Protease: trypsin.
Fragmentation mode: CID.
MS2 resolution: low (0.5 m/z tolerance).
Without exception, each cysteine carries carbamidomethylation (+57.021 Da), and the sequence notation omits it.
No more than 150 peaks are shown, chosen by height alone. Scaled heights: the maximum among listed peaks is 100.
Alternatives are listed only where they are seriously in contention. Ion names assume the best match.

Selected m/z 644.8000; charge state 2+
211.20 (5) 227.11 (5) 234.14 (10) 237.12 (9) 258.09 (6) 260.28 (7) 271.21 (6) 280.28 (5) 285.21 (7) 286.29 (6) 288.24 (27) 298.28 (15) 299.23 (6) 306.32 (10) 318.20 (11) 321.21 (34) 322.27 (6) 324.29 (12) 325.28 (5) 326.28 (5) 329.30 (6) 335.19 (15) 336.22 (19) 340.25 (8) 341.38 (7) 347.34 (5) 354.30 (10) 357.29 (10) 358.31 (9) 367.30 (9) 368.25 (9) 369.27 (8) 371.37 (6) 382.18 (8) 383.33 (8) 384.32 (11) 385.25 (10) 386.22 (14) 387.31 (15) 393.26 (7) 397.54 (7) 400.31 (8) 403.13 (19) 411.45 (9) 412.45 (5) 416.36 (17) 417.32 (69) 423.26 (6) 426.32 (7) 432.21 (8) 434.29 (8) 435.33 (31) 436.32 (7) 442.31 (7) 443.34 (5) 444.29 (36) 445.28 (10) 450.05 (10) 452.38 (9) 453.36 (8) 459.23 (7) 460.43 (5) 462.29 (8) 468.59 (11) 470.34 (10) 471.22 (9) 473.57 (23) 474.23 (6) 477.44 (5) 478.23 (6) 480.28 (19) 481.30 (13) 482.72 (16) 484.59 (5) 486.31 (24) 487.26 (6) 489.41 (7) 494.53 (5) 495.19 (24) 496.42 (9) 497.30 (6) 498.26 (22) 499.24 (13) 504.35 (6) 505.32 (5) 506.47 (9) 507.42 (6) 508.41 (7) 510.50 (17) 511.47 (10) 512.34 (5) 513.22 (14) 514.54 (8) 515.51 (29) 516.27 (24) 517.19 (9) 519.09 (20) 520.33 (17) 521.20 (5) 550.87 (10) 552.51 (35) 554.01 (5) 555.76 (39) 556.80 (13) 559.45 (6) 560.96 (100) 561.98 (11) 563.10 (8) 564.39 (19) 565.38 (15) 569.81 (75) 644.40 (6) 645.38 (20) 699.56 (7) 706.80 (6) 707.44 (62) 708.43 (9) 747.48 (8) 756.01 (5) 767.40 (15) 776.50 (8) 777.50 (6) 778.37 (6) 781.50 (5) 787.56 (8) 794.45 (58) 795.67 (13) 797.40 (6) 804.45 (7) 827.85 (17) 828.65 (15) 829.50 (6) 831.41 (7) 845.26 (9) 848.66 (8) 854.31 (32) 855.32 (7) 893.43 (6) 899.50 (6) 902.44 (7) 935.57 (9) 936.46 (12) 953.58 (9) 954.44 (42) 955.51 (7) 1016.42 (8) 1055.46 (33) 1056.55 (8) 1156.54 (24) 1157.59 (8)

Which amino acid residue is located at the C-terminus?
N, that is, asparagine.

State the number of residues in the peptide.
The peptide has 12 residues.

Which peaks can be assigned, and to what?
234.14 y2; 237.12 b2; 318.20 b3-H2O; 335.19 y3; 336.22 b3; 417.32 b4-H2O; 435.33 b4; 436.32 b4 13C; 495.19 y4; 504.35 b5-H2O; 707.44 b7; 708.43 b7 13C; 767.40 y7; 776.50 b8-H2O; 794.45 b8; 854.31 y8; 855.32 y8 13C; 936.46 b9-H2O; 954.44 b9; 955.51 b9 13C; 1055.46 b10; 1056.55 b10 13C; 1156.54 b11; 1157.59 b11 13C

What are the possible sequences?
HVVVSNASCTTN
Probability: 99%
Next best: none close

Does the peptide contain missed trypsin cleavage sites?
No missed sites.

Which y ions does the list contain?
y2, y3, y4, y7 and y8.

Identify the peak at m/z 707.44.
The m/z 707.44 peak is b7, meaning the first 7 residues (HVVVSNA), charge 1+.